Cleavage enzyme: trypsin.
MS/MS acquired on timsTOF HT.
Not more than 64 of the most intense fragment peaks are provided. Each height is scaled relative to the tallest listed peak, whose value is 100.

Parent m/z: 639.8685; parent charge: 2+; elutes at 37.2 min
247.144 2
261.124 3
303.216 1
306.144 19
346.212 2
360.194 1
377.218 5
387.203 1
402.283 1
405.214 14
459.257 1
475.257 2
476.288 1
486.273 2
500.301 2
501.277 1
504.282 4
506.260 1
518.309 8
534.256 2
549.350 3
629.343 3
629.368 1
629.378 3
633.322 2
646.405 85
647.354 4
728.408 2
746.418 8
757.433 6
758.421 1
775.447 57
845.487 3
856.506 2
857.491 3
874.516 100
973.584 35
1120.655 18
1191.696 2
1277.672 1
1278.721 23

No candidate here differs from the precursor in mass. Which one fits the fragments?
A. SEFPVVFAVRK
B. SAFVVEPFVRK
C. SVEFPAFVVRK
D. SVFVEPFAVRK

Answer B: SAFVVEPFVRK. Ion types: b and y; matched: 3 for A, 13 for B, 3 for C and 3 for D.

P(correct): 0.99
Fragment ions: int. FV (247.144), y2 (303.216), b3 (306.144), int. FVV (346.212), a4 (377.218), b4-H2O (387.203), y3 (402.283), b4 (405.214), int. FVVE (475.257), a5 (476.288), b5-H2O (486.273), int. PFVR (500.301), b5 (504.282), y4 (549.350), y5-NH3 (629.378), b6 (633.322), y5 (646.405), y6-H2O (757.433), y6-NH3 (758.421), y6 (775.447), y7-H2O (856.506), y7-NH3 (857.491), y7 (874.516), y8 (973.584), y9 (1120.655), y10 (1191.696), precursor (1278.721)